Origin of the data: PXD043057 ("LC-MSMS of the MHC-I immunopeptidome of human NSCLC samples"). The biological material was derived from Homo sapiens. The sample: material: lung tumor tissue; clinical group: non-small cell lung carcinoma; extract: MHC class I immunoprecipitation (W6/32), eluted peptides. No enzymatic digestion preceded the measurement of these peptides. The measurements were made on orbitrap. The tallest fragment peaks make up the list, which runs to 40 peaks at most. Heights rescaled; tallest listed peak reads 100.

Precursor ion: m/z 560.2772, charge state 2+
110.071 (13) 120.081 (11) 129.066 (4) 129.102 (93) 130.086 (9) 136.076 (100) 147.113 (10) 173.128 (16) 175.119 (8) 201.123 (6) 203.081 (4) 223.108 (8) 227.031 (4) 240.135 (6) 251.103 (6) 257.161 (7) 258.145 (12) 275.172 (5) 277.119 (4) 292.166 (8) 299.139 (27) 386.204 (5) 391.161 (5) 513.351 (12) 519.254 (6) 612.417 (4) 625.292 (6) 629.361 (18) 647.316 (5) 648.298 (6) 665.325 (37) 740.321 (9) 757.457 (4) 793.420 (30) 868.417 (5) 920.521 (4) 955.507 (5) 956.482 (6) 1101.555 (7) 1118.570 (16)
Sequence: YYKGGFEQK
Chance of being right: 0.99
Modified residues: none | Monoisotopic mass: 1118.5397 Da | Matched intensity: 69% | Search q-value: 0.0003 | Protein: DnaJ homolog subfamily C member 15 (DNAJC15, Q9Y5T4) | Protein positions: 83-91 | Organism: Homo sapiens | Measured neutral mass: 1118.540 Da
What each peak is:
110.071 (13)[?] 120.081 (11)[imm F] 129.066 (4)[?] 129.102 (93)[y1-H2O] 130.086 (9)[y1-NH3] 136.076 (100)[imm Y] 147.113 (10)[y1] 173.128 (16)[?] 175.119 (8)[?] 201.123 (6)[?] 203.081 (4)[?] 223.108 (8)[?] 227.031 (4)[?] 240.135 (6)[?] 251.103 (6)[?] 257.161 (7)[y2-H2O] 258.145 (12)[y2-NH3] 275.172 (5)[y2] 277.119 (4)[internal FE] 292.166 (8)[internal YK] 299.139 (27)[a2] 386.204 (5)[y3-H2O] 391.161 (5)[internal GGFE] 513.351 (12)[?] 519.254 (6)[?] 612.417 (4)[?] 625.292 (6)[?] 629.361 (18)[?] 647.316 (5)[y6-H2O] 648.298 (6)[y6-NH3] 665.325 (37)[y6] 740.321 (9)[?] 757.457 (4)[?] 793.420 (30)[y7] 868.417 (5)[?] 920.521 (4)[?] 955.507 (5)[?] 956.482 (6)[y8] 1101.555 (7)[?] 1118.570 (16)[?]